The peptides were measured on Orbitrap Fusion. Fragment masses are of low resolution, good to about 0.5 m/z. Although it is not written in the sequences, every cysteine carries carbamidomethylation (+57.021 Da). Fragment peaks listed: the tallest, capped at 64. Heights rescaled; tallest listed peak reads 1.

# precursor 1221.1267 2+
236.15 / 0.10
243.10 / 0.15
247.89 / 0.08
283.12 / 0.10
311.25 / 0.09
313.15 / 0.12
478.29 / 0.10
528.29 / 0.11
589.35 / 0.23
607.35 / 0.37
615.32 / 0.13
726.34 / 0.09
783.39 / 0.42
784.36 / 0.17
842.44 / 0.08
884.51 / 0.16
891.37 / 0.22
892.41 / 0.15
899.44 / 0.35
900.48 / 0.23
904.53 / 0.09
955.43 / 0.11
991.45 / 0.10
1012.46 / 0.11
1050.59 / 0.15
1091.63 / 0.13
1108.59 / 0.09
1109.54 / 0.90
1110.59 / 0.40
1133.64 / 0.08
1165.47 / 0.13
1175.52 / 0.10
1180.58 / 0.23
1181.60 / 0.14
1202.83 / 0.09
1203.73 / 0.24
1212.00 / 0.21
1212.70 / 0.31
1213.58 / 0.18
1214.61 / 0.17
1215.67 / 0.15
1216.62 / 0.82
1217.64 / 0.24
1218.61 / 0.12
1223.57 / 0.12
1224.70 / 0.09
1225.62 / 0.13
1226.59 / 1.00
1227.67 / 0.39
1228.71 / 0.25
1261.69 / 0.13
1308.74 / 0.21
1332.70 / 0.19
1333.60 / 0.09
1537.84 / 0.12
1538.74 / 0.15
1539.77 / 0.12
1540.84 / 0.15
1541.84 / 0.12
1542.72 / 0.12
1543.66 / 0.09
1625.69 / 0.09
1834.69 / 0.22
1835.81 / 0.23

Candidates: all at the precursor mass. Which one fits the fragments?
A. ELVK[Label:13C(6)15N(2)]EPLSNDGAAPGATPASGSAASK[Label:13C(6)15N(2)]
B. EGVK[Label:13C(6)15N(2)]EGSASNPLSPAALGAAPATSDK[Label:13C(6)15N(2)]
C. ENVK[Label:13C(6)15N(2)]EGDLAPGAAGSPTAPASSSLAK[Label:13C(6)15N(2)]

Option A. Ion matches (b and y): 20 for A, 1 for B and 2 for C.

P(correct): 0.99
Annotation:
| m/z | ion |
|---|---|
| 313.15 | y3 |
| 528.29 | y6 |
| 615.32 | y7 |
| 783.39 | y9 |
| 884.51 | y10 |
| 955.43 | y11 |
| 1012.46 | y12 |
| 1109.54 | y13 |
| 1180.58 | y14 |
| 1308.74 | y16 |
| 1537.84 | y18 |
| 1050.59 | y23++ |
| 243.10 | b2 |
| 478.29 | b4 |
| 607.35 | b5 |
| 904.53 | b8 |
| 1133.64 | b10 |
| 1261.69 | b12 |
| 1332.70 | b13 |
| 589.35 | b5-H2O |
| 1540.84 | b16-NH3 |
| 1212.00 | parent-H2O++ |
| 784.36 | y9 isotope |
| 1110.59 | y13 isotope |
| 1181.60 | y14 isotope |
| 1333.60 | b13 isotope |
| 1541.84 | b16-NH3 isotope |